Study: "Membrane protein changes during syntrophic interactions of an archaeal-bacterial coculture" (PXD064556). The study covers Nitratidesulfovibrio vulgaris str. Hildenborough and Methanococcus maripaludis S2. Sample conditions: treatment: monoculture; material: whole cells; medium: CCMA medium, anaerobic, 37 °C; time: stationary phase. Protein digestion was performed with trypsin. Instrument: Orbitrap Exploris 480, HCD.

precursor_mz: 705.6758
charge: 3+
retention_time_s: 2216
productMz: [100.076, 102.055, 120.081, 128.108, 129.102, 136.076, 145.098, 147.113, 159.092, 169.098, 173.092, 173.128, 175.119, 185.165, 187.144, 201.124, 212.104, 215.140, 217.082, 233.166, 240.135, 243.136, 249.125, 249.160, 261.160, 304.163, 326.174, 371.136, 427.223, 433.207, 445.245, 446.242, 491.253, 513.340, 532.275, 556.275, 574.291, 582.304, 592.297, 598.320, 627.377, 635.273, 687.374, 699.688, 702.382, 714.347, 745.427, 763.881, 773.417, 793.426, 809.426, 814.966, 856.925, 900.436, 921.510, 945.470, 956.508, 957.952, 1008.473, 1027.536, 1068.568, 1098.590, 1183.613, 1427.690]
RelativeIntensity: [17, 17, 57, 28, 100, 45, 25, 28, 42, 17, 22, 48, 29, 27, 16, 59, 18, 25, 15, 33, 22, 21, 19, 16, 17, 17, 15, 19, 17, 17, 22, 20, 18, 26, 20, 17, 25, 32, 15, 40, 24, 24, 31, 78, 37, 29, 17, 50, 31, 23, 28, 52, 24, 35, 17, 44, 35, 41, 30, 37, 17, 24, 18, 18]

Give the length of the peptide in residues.
Residues: 18.

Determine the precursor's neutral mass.
The m/z less the proton mass (1.00728), all multiplied by 3, is 2114.006 Da.

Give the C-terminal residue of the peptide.
Lysine, symbol K.

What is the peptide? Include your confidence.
{"VTDSWVDEDFKNALNYAK": 0.99}

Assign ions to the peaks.
147.113 (y1 +K); 793.426 (y7); 921.510 (y8 +K); 1183.613 (y10 +DF); 1427.690 (y12 +DE); 714.347 (y12++); 763.881 (y13++ +V); 856.925 (y14++ +W); 900.436 (y15++ +S); 957.952 (y16++ +D); 1008.473 (y17++ +T); 201.124 (b2 +VT); 129.102 (y1-H2O); 173.128 (a2); 102.055 (immonium E); 120.081 (immonium F); 136.076 (immonium Y); 159.092 (immonium W)

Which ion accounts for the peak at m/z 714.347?
For m/z 714.347, the assignment is y12++: the last 12 residues (DEDFKNALNYAK), charge 2+.